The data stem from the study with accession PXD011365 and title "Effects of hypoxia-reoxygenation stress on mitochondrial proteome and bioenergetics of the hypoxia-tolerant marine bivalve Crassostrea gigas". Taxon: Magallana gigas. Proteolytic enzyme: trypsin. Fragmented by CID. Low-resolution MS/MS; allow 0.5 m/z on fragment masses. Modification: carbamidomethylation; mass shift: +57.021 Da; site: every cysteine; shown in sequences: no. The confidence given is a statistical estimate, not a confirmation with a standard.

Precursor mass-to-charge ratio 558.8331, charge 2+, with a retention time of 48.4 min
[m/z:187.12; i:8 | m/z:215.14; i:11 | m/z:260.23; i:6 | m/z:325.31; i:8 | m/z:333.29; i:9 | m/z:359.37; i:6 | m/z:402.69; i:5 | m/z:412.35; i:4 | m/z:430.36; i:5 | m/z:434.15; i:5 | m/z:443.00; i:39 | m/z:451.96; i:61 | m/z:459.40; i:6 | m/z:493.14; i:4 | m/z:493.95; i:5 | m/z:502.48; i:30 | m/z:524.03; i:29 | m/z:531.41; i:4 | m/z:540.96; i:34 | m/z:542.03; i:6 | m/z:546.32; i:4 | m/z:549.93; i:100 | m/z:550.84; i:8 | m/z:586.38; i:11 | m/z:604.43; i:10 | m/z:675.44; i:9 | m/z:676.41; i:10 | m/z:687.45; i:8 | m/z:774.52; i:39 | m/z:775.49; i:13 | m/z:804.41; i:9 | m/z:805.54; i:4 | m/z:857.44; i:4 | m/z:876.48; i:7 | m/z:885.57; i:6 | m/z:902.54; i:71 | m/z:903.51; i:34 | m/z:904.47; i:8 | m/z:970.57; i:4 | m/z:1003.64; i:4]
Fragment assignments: y2 +LK = 260.23, y3 +V = 359.37, y5 +NL = 586.38, y6 +T = 687.45, y7 +S = 774.52, y8 +Q = 902.54, y8^2 = 451.96, y9 +T = 1003.64, y9^2 = 502.48, b2 +IT = 215.14, b4 +QS = 430.36, b5 +T = 531.41, b8 +NLV = 857.44, b9 +L = 970.57, y8-NH3 = 885.57, y8-H2O^2 = 443.00, b3-H2O = 325.31, b4-H2O = 412.35, a2 = 187.12, p-H2O^2 = 549.93, y7 iso1 = 775.49, y8 iso1 = 903.51
Proposed peptides:
1. ITQSTNLVLK | confident, 99%
Calculated mass: 1115.6550 Da | Error: -3.0 ppm | Bond coverage: 8 of 9 | Precursor neutral mass: 1115.652 Da